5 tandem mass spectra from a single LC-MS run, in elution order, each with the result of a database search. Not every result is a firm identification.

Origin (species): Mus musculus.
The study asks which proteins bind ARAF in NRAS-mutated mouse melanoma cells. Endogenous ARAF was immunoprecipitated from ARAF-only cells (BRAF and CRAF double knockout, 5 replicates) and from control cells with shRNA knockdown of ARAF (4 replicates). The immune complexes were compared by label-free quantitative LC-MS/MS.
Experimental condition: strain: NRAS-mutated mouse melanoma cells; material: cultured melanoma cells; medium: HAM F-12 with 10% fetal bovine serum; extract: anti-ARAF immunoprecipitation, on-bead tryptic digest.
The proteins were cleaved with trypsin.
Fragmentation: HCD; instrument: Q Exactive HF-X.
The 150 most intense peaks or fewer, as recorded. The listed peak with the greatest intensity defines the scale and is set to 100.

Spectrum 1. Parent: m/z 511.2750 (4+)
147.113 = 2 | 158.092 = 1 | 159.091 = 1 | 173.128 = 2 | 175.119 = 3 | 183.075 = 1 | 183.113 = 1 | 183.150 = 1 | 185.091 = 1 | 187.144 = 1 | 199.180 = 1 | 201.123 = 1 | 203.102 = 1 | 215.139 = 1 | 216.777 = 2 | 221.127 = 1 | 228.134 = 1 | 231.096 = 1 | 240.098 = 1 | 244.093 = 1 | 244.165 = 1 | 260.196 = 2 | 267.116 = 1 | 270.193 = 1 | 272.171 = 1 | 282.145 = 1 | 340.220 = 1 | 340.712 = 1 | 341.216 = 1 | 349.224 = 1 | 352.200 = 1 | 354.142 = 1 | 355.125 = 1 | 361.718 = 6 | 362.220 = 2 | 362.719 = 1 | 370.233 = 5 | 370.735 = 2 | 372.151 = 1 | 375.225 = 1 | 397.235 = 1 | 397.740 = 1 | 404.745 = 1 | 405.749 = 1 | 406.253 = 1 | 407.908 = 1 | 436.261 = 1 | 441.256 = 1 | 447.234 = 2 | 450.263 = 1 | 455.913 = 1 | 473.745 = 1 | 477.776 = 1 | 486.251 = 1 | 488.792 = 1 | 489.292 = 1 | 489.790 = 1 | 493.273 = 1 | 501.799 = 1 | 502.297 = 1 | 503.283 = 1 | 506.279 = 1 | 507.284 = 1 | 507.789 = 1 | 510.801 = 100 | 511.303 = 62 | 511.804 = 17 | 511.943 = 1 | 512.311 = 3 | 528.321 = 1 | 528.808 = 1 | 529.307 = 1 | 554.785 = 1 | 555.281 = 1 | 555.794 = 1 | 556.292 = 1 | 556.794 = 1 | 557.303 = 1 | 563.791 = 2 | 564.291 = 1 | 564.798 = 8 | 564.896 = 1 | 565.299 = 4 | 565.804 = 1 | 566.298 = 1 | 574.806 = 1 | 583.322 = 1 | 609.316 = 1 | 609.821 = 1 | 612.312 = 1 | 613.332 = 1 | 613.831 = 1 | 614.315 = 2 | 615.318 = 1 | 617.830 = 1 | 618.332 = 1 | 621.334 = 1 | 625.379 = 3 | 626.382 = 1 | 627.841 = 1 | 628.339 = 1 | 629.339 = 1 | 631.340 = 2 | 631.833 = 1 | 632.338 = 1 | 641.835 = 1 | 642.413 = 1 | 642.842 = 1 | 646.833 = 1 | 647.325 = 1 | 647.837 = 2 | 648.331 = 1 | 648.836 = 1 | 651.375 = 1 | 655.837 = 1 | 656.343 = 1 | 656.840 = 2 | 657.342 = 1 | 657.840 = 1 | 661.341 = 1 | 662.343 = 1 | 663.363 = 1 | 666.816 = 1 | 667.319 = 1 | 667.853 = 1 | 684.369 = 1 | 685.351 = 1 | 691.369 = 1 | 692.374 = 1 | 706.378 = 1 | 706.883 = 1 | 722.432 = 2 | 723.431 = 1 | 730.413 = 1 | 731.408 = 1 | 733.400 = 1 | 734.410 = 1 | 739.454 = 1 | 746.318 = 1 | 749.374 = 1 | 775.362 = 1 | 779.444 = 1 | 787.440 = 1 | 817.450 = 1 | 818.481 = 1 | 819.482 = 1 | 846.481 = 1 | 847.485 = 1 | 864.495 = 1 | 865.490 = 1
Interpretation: RLIGRTW(+15.99)NDPSVQQDIK
Assignment confidence: 0.85
Bond coverage: 12 of 16 | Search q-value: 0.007 | Species: Mus musculus | Precursor neutral mass: 2041.071 Da
Fragment matches: 147.11 [y_1] | 159.09 [imm(W)] | 260.20 [y_2] | 270.19 [b_2] | 340.22 [b_6-H2O++] | 340.71 [b_6-NH3++] | 349.22 [b_6++] | 372.15 [int(QQD)] | 375.23 [y_3] | 441.26 [b_7-H2O++] | 450.26 [b_7++] | 486.25 [y_4-NH3] | 503.28 [y_4] | 507.28 [b_8++] | 507.79 [b_8++ iso1] | 555.79 [b_9-H2O++] | 556.29 [b_9-NH3++] | 556.79 [b_9-NH3++ iso1] | 564.80 [b_9++] | 565.30 [b_9++ iso1] | 565.80 [b_9++ iso2] | 613.33 [b_10++] | 613.83 [b_10++ iso1] | 614.32 [y_5-NH3] | 615.32 [y_5-NH3 iso1] | 631.34 [y_5] | 632.34 [y_5 iso1] | 647.84 [b_11-H2O++] | 656.84 [b_11++] | 657.34 [b_11++ iso1] | 657.84 [b_11++ iso2] | 706.38 [b_12++] | 706.88 [b_12++ iso1] | 730.41 [y_6] | 817.45 [y_7]

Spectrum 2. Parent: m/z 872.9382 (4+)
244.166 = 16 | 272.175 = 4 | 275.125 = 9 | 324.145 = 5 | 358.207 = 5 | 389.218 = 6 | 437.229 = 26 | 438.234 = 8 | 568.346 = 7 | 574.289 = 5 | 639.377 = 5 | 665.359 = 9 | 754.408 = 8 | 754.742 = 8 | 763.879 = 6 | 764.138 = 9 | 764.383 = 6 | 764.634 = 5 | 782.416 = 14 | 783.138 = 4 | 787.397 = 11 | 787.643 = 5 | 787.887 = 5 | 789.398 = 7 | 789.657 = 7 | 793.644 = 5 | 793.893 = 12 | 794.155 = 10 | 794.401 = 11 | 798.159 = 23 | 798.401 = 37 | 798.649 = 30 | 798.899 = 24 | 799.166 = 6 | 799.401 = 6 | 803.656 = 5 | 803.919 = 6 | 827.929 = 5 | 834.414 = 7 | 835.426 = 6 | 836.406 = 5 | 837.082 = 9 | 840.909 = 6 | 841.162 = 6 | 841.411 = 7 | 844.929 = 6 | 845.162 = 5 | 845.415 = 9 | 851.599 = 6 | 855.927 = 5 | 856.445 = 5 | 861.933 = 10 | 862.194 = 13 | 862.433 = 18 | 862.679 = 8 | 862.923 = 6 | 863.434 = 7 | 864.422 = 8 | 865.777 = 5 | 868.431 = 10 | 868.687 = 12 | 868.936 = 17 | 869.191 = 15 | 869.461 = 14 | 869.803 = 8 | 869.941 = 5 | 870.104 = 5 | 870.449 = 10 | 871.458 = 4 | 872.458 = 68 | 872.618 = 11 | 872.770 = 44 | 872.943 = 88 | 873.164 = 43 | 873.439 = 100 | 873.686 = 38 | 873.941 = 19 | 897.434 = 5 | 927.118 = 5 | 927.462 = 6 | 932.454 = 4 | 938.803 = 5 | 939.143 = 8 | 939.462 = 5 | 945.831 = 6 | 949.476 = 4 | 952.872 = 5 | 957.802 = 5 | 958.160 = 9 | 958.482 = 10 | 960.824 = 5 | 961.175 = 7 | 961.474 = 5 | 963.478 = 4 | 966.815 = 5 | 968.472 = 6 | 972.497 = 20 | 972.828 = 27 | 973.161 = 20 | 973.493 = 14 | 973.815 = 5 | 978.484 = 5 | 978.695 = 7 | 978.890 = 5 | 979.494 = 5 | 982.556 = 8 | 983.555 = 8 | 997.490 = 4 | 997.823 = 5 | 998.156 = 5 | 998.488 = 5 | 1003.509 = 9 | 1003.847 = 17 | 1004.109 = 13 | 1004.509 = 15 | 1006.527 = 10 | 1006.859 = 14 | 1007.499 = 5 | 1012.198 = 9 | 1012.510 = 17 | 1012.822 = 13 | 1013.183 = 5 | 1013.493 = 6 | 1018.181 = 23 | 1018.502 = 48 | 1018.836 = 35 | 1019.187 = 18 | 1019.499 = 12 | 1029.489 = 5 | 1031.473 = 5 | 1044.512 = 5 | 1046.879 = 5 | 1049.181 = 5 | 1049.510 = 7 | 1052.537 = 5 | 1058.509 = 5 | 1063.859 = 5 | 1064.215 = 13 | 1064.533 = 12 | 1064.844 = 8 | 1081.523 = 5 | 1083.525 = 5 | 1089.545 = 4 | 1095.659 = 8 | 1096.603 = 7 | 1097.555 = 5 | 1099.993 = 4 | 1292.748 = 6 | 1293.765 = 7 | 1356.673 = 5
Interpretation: IWHHTFYNELRVAPEEHPVLLTEAPLNPK plus a calcium ion in place of two protons (+37.947 Da), site not determined
Assignment confidence: 0.90
Precursor neutral mass: 3487.724 Da
Fragment matches: 244.17 [y_2] | 272.18 [a_2] | 358.21 [y_3] | 437.23 [b_3] | 438.23 [b_3 iso1] | 568.35 [y_5] | 574.29 [b_4] | 639.38 [y_6] | 754.41 [y_20+++] | 754.74 [y_20+++ iso1] | 789.40 [y_14-H2O++] | 798.40 [y_14++] | 798.90 [y_14++ iso1] | 799.40 [y_14++ iso2] | 834.41 [b_13++] | 836.41 [b_20+++] | 862.92 [y_15++] | 868.43 [parent-H2O++++] | 868.69 [parent-NH3++++] | 868.94 [parent-NH3++++ iso1] | 869.19 [parent-NH3++++ iso2] | 869.46 [y_8] | 872.94 [parent++++] | 938.80 [y_24+++] | 939.14 [y_24+++ iso1] | 972.50 [y_25+++] | 972.83 [y_25+++ iso1] | 973.16 [y_25+++ iso2] | 973.49 [y_25+++ iso3] | 982.56 [y_9] | 983.56 [y_9 iso1] | 1018.18 [y_26+++] | 1044.51 [b_26+++] | 1063.86 [y_27+++] | 1095.66 [y_10]

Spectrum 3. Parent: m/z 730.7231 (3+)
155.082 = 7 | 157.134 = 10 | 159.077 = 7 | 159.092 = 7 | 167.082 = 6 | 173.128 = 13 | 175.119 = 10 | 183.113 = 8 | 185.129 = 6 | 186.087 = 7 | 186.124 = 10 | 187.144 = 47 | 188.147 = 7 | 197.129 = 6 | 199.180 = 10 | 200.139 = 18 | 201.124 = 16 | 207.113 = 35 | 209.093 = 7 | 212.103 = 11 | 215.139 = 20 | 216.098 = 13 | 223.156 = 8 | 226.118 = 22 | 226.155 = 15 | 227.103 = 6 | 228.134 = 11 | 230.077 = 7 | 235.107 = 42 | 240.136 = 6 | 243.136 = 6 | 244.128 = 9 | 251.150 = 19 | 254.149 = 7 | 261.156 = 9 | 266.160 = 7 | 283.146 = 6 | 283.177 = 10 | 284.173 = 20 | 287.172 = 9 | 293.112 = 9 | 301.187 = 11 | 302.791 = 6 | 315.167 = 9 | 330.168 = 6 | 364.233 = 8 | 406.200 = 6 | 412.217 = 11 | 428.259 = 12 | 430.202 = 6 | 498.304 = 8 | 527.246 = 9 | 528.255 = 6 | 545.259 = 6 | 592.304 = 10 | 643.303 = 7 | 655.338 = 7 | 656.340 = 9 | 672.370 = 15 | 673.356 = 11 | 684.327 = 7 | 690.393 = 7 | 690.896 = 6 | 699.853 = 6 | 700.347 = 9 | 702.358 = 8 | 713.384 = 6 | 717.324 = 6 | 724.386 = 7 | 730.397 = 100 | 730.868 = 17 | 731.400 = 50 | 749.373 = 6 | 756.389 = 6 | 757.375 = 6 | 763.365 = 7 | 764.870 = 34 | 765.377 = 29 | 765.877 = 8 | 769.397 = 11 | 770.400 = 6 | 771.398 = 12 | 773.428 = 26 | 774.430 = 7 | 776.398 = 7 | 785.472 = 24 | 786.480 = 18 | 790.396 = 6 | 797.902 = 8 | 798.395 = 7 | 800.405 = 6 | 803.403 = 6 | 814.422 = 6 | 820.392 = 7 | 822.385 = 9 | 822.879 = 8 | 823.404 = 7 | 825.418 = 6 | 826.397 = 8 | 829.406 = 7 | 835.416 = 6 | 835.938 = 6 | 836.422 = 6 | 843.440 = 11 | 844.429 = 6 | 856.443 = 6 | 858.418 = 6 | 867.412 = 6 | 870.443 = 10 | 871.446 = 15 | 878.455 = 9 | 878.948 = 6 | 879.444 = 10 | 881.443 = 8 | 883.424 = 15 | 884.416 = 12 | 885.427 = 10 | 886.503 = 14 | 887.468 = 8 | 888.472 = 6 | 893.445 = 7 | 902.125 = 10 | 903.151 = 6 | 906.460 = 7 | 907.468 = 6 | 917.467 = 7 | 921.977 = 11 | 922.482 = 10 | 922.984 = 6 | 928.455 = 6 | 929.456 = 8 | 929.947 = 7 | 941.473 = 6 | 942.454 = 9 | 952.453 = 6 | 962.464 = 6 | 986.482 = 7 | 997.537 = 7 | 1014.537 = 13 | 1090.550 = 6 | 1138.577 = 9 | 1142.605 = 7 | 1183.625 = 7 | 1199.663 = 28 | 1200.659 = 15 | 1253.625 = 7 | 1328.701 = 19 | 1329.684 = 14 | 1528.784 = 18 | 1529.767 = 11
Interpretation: YAISAGVSLEGQQLFQTIHK
Assignment confidence: 0.90
Bond coverage: 11 of 19 | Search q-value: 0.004 | Species: Mus musculus | Precursor neutral mass: 2189.147 Da | Specificity: one end was not made by the enzyme
Fragment matches: 207.11 [a_2] | 216.10 [int(SAG)] | 226.12 [int(GVS-H2O)] | 228.13 [int(AGV)] | 235.11 [b_2] | 244.13 [int(GVS)] | 266.16 [y_2-H2O] | 284.17 [y_2] | 315.17 [int(SAGV)] | 330.17 [int(SLE)] | 498.30 [y_4] | 656.34 [y_11-NH3++] | 749.37 [b_8] | 756.39 [y_13-NH3++] | 773.43 [y_6] | 774.43 [y_6 iso1] | 878.46 [y_16++] | 886.50 [y_7] | 921.98 [y_17++] | 922.48 [y_17++ iso1] | 922.98 [y_17++ iso2] | 997.54 [y_8-NH3] | 1199.66 [y_10] | 1200.66 [y_10 iso1] | 1328.70 [y_11] | 1528.78 [y_13]

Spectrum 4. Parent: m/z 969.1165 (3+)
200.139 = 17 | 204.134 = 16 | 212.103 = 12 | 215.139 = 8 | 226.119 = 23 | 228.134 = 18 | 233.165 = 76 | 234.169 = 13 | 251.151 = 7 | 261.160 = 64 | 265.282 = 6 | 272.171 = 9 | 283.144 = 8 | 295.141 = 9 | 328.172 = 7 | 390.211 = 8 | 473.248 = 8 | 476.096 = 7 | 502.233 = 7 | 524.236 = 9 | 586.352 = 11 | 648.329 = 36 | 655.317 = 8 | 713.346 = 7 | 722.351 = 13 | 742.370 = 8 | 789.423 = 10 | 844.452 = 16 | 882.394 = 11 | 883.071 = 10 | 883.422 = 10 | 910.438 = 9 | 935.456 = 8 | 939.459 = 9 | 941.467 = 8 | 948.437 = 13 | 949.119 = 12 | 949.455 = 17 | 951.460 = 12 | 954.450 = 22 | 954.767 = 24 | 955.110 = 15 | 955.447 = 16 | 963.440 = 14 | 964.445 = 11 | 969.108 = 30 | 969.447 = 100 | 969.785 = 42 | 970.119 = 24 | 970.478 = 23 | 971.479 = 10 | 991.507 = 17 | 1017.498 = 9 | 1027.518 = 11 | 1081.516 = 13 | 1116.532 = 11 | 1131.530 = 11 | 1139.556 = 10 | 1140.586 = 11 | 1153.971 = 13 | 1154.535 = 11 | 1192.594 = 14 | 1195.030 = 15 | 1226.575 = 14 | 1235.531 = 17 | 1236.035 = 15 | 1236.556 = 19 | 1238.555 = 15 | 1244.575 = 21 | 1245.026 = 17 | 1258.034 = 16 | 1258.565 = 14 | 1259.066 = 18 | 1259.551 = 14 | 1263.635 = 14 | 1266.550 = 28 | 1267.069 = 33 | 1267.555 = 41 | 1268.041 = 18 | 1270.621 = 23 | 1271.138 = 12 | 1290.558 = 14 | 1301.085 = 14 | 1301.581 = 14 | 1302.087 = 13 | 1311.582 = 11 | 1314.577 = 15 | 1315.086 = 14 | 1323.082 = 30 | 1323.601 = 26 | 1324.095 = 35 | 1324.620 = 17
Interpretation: LFIGGLSFETTEESLRNYYEQWGK and a calcium ion in place of two protons (+37.947 Da), position not fixed by the fragments
Assignment confidence: 0.40
Precursor neutral mass: 2904.328 Da
Fragment matches: 204.13 [y_2] | 228.13 [int(IGG)] | 233.17 [a_2] | 234.17 [a_2 iso1] | 261.16 [b_2] | 390.21 [y_3] | 713.35 [y_11-H2O++] | 722.35 [y_11++] | 882.39 [y_22+++] | 963.44 [parent-NH3+++] | 969.11 [parent+++] | 969.45 [parent+++ iso1] | 969.79 [parent+++ iso2] | 970.12 [parent+++ iso3] | 1226.58 [y_9-NH3] | 1258.03 [y_21-NH3++] | 1258.57 [b_21++] | 1259.07 [b_21++ iso1] | 1266.55 [y_21++] | 1314.58 [y_22-NH3++] | 1315.09 [y_22-NH3++ iso1] | 1323.08 [y_22++]

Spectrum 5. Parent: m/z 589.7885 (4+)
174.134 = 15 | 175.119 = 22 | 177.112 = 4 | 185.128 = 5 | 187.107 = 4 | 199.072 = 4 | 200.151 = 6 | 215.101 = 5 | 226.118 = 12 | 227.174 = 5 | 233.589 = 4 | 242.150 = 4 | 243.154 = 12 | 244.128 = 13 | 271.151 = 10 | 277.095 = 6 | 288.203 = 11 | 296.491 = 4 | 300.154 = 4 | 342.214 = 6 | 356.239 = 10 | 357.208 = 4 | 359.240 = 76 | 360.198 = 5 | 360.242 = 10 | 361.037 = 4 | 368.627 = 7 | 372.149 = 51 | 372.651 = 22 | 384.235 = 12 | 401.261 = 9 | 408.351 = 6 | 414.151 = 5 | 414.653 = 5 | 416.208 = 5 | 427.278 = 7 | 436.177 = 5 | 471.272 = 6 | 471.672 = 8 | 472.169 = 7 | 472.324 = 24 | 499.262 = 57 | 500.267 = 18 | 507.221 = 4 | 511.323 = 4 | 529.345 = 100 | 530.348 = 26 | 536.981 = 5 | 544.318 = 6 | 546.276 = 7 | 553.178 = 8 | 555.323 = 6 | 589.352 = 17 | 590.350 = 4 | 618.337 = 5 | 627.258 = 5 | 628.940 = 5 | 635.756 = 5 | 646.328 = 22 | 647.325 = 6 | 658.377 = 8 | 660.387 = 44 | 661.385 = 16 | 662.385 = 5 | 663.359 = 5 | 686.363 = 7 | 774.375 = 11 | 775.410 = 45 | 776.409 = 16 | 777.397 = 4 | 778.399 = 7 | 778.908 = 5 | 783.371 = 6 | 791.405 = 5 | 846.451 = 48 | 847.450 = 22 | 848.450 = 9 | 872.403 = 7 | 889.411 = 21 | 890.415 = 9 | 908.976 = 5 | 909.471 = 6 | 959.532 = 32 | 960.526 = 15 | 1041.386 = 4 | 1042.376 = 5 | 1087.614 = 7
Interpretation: RNLDFQDVLDKLADMGIAIR with an iron(III) ion in place of three protons (+52.911 Da) (unlocalised)
Assignment confidence: 0.90
Species: Mus musculus | Precursor neutral mass: 2355.125 Da
Fragment matches: 175.12 [y_1] | 185.13 [int(LA)] | 242.15 [int(GIA)] | 243.15 [a_2] | 244.13 [int(DK)] | 271.15 [b_2] | 288.20 [y_2] | 300.15 [int(LAD)] | 342.21 [y_3-NH3] | 356.24 [a_3] | 359.24 [y_3] | 360.24 [y_3 iso1] | 384.24 [b_3] | 471.67 [b_7++] | 472.32 [y_4] | 499.26 [b_4] | 500.27 [b_4 iso1] | 529.35 [y_5] | 530.35 [y_5 iso1] | 544.32 [y_10++] | 618.34 [a_5] | 628.94 [b_16+++] | 646.33 [b_5] | 647.33 [b_5 iso1] | 658.38 [y_12++] | 660.39 [y_6] | 661.39 [y_6 iso1] | 662.39 [y_6 iso2] | 775.41 [y_7] | 776.41 [y_7 iso1] | 783.37 [y_14-NH3++] | 846.45 [y_8] | 847.45 [y_8 iso1] | 848.45 [y_8 iso2] | 959.53 [y_9] | 1041.39 [b_8]